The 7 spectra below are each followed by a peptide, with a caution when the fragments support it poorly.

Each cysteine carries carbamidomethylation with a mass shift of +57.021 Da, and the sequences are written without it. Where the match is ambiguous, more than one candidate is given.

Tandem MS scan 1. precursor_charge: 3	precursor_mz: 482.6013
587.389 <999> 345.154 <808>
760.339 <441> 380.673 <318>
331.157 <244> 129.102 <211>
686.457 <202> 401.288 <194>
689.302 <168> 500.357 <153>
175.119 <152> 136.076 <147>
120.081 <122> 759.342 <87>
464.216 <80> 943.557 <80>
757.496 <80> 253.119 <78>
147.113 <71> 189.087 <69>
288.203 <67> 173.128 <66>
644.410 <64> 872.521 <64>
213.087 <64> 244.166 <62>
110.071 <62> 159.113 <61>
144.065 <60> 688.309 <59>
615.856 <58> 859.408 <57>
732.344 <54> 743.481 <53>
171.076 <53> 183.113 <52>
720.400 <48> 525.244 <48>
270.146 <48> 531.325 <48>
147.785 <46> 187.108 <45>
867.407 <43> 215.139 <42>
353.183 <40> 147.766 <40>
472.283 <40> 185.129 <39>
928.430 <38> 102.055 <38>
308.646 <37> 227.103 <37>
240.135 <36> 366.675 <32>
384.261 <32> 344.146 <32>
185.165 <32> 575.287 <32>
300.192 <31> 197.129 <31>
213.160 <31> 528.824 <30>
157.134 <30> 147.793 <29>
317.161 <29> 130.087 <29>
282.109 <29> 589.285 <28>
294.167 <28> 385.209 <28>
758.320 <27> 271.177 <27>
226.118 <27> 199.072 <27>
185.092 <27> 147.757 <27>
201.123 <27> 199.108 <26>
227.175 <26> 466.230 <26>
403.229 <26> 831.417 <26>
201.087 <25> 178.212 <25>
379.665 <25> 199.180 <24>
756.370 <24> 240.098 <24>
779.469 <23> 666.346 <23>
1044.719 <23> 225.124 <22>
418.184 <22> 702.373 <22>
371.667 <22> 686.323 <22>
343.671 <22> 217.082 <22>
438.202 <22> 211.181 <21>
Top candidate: unknown
Measured neutral mass: 1444.782 Da

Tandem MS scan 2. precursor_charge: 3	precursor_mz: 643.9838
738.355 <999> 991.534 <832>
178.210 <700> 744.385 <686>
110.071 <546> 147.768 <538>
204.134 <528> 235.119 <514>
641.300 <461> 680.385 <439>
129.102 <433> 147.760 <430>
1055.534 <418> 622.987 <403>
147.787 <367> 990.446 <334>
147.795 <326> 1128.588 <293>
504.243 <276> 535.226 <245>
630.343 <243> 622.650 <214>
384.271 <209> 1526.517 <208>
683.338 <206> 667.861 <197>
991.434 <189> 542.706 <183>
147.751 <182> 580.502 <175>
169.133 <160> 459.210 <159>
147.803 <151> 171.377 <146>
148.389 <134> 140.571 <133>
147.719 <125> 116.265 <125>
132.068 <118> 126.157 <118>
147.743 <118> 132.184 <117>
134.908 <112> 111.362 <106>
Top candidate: not identified
Measured neutral mass: 1928.930 Da

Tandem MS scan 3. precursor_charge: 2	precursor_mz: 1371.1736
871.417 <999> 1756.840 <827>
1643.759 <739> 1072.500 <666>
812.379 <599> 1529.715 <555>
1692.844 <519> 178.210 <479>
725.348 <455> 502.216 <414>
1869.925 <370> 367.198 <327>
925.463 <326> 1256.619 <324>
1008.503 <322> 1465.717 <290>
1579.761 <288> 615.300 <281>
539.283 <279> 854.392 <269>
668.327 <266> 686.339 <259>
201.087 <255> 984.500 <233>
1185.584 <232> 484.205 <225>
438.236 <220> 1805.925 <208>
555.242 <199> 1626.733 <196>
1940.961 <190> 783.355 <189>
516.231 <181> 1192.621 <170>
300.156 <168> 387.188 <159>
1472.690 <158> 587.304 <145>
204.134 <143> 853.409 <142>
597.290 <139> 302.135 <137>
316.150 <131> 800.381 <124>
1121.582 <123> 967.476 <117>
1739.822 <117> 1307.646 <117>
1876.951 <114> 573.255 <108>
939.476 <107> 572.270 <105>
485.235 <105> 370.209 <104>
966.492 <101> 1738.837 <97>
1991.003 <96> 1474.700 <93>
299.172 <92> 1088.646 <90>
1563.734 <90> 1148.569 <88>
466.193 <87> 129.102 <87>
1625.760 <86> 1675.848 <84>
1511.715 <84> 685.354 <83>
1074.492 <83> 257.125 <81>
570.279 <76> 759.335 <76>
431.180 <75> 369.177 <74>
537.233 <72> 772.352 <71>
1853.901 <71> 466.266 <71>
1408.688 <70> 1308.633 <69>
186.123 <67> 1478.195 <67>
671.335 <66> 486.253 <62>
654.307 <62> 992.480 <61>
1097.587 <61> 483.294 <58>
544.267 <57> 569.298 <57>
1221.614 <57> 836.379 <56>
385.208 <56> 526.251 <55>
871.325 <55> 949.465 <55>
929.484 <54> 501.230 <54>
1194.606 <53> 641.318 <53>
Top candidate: AEVSDIANAILNGTDAIM(+15.99)LSGETAYGK at M+1 (prob. 99%)
Backbone bonds with an ion: 23 of 26; Measured neutral mass: 2740.333 Da (M+1 peak); Order not shown by the fragments: A1-E2, T14-D15, G26-K27
Peak labels: y2 204.134, y3 367.198, y4 438.236, y5 539.283, y6 668.327, y7 725.348, y8 812.379, y9 925.463, y10 1072.500, y11 1185.584, y12 1256.619, y14 1472.690, y15 1529.715, y16 1643.759, y17 1756.840, y18 1869.925, y19 1940.961, b2 201.087, b3 300.156, b4 387.188, b5 502.216, b6 615.300, b7 686.339, b8 800.381, b9 871.417, b10 984.500, b11 1097.587, y1-18 129.102, y2-18 186.123, y10-64 1008.503, y11-64 1121.582, y12-64 1192.621, y13-64 1307.646, y14-64 1408.688, y15-64 1465.717, y15-18 1511.715, y16-64 1579.761, y16-18 1625.760, y16-17 1626.733, y17-64 1692.844, y17-18 1738.837, y17-17 1739.822, y18-64 1805.925, y19-64 1876.951, y20-64 1991.003, b4-18 369.177, b5-18 484.205, b6-18 597.290, b8-17 783.355, b9-18 853.409, b9-17 854.392, b10-18 966.492, b10-17 967.476, b12-17 1194.606, a6 587.304, internal ANA 257.125, internal IAN 299.172, internal VSD 302.135, internal EVS 316.150, internal IANA 370.209, internal EVSD 431.180, y13-64+i 1308.633

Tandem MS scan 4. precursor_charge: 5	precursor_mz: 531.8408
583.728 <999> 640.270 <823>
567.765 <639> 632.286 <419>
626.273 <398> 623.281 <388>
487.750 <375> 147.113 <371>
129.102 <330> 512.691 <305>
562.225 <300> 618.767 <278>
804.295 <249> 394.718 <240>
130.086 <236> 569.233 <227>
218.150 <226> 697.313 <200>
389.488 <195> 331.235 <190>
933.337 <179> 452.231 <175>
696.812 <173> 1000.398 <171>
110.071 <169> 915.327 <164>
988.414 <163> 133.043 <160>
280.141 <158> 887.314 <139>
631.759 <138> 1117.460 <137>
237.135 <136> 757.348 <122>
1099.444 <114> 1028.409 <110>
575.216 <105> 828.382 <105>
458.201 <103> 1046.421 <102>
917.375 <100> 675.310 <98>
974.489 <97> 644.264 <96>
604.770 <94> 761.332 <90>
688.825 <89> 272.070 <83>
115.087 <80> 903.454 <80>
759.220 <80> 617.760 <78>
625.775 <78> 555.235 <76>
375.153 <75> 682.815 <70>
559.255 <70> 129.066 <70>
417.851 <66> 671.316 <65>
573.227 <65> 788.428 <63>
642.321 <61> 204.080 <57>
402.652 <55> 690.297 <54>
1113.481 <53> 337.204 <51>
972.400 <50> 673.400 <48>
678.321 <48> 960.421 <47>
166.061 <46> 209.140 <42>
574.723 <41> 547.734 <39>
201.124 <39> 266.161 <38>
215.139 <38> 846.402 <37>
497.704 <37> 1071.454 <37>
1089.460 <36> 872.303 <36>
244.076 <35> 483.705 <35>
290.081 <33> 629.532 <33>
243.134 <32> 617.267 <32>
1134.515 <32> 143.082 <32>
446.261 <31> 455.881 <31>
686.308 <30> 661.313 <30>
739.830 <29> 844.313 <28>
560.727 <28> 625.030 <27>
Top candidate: (+42.01)-VHKECCHGDLLECADDRADLAK at M+1 (prob. 99%)
Backbone bonds with an ion: 11 of 21; Measured neutral mass: 2654.168 Da (M+1 peak); Order not shown by the fragments: V1-L10, R17-A18
Peak labels: y1 147.113, y2 218.150, y3 331.235, y4 446.261, y6 673.400, y6^2 337.204, y7 788.428, y7^2 394.718, y8 903.454, y8^2 452.231, y9 974.489, y9^2 487.750, y10 1134.515, y10^2 567.765, y11^2 632.286, y12^2 688.825, y1-18 129.102, y1-17 130.086, y2-17 201.124, y10-17^2 559.255, y11-18^2 623.281, b9-17^2 574.723, internal ADDR 458.201, internal HKEC 555.235, Imm-H 110.071, Imm-C(cam) 133.043, b9-17^2+i 575.216

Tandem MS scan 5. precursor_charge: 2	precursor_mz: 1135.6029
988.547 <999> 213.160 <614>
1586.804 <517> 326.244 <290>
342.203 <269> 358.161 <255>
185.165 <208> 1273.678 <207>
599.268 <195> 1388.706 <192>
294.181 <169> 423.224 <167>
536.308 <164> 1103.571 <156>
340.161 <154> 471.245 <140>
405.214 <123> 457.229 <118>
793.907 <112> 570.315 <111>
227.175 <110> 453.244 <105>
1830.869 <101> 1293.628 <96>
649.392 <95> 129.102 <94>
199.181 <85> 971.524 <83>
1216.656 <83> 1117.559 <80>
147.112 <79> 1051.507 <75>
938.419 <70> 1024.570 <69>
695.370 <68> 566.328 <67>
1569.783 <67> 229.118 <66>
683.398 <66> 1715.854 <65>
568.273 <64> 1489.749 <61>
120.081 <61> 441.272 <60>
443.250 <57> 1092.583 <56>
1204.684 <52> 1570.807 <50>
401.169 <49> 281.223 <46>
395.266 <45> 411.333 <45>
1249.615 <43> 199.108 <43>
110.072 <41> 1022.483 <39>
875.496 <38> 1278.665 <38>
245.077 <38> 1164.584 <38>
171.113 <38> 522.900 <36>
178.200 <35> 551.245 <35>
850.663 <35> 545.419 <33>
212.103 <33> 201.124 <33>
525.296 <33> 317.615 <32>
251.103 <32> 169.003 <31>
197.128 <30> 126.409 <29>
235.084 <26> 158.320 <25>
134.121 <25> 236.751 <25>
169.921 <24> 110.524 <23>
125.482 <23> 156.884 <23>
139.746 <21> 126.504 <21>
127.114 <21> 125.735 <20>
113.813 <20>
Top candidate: LVILDEPTN(+0.98)GLDPNQIIEFK at M+1 (prob. 99%)
Backbone bonds with an ion: 16 of 19; Measured neutral mass: 2269.191 Da (M+1 peak); Order not shown by the fragments: L1-V2, P13-Q15
Peak labels: y1 147.112, y2 294.181, y3 423.224, y4 536.308, y5 649.392, y8 988.547, y9 1103.571, y10 1216.656, y11 1273.678, y12 1388.706, y13 1489.749, y14 1586.804, y14^2 793.907, y15 1715.854, y16 1830.869, b2 213.160, b3 326.244, b6 683.398, y1-18 129.102, y3-18 405.214, y8-17 971.524, y14-17 1569.783, a2 185.165, internal GL 171.113, internal PT 199.108, internal IL-28 199.181, internal LD-28 201.124, internal PN 212.103, internal IL 227.175, internal LD 229.118, internal DE 245.077, internal PNQ 340.161, internal ILD 342.203, internal LDE 358.161, internal N(+0.98)GLD 401.169, internal VILD 441.272, internal PNQI 453.244, internal ILDE 471.245, internal PNQII 566.328, internal PTN(+0.98)GLD 599.268, internal PNQIIE 695.370, Imm-F 120.081, y14-17+i 1570.807

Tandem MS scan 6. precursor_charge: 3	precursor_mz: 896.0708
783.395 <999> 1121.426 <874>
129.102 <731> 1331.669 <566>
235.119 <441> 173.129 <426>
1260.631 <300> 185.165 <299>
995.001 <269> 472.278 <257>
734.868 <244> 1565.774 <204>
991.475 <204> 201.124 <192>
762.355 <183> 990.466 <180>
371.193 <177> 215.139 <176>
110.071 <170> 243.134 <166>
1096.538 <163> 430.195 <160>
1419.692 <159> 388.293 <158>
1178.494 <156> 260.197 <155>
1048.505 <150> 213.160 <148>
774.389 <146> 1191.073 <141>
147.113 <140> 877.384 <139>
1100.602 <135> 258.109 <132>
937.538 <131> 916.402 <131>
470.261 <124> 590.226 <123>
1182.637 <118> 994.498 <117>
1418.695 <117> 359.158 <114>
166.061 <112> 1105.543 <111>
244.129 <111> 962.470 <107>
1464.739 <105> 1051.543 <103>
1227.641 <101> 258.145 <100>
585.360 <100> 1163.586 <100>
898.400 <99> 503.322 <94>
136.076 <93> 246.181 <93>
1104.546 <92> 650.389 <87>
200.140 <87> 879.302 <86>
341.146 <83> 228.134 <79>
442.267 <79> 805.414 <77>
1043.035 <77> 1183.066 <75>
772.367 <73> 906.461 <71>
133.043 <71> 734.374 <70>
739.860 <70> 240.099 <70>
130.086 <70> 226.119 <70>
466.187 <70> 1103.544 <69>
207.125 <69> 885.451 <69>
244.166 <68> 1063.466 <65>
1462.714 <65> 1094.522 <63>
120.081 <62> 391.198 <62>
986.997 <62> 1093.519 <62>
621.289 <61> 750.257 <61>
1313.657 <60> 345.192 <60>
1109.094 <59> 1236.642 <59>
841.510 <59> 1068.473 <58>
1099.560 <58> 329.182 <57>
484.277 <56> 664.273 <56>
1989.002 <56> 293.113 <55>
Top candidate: LEECCAKDDPHACYSTVFDKLK (prob. 99%)
Backbone bonds with an ion: 13 of 21; Measured neutral mass: 2685.191 Da; Order not shown by the fragments: L1-E2, E3-A6, K7-D9, S15-V17
Peak labels: y1 147.113, y2 260.197, y3 388.293, y4 503.322, y5 650.389, y8 937.538, y9 1100.602, y10 1260.631, y11 1331.669, y12^2 734.868, y13 1565.774, y13^2 783.395, y16^2 962.470, b2 243.134, b9 1121.426, y1-18 129.102, y1-17 130.086, y11-18 1313.657, y13-18^2 774.389, a2 215.139, internal KDD 359.158, internal FDK 391.198, internal AKDD 430.195, internal PHAC 466.187, Imm-H 110.071, Imm-F 120.081, Imm-C(cam) 133.043, Imm-Y 136.076

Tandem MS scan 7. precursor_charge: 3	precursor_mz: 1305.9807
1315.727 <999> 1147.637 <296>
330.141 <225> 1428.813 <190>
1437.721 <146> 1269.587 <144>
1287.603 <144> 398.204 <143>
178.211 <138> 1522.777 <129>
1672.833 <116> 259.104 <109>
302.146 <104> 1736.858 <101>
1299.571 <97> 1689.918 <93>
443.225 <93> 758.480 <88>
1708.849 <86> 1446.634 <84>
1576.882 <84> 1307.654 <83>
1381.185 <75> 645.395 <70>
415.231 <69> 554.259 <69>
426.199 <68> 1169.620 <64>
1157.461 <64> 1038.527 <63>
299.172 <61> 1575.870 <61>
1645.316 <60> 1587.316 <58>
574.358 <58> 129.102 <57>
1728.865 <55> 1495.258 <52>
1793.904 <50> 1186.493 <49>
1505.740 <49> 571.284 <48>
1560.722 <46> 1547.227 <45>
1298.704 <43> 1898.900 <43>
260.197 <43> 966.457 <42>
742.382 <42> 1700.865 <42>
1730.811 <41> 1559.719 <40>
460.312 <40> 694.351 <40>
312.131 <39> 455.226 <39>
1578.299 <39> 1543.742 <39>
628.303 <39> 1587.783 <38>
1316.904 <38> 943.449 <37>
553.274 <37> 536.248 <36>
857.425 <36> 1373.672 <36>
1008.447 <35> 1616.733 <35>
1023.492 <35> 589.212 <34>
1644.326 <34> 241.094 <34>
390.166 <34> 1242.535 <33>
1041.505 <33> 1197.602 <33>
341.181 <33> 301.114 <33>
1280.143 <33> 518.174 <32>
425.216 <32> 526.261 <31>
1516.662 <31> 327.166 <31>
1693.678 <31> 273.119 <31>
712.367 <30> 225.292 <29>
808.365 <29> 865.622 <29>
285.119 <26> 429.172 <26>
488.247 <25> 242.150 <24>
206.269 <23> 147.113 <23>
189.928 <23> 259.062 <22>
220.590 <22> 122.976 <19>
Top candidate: GSNALGAGDQGIIFGYACDETKNFLPAPYELANSILK at M+1 (prob. 99%)
Backbone bonds with an ion: 21 of 36; Measured neutral mass: 3914.920 Da (M+1 peak); Order not shown by the fragments: G1-N3, G6-A7, D9-Q10, G11-I12, G15-Y16, A17-K22, P26-A27, P28-E30, S34-I35
Peak labels: y1 147.113, y2 260.197, y4 460.312, y5 574.358, y6 645.395, y7 758.480, y10 1147.637, y12 1315.727, y13 1428.813, y14 1575.870, y15 1689.918, y21^2 1197.602, y23^2 1307.654, y24^2 1381.185, y25^2 1437.721, y27^2 1522.777, y29^2 1644.326, y30^2 1672.833, y32^2 1736.858, b3 259.104, b4 330.141, b5 443.225, b7 571.284, b8 628.303, b12 1041.505, y1-18 129.102, y12-17 1298.704, y28-17^2 1578.299, b3-18 241.094, b4-18 312.131, b5-18 425.216, b5-17 426.199, b7-18 553.274, b7-17 554.259, b12-18 1023.492, a4 302.146, a5 415.231, internal ALG 242.150, internal SNA 273.119, internal NAL 299.172, internal GDQ 301.114, internal PYE 390.166, y14+i 1576.882

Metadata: This one is from Borreliella burgdorferi.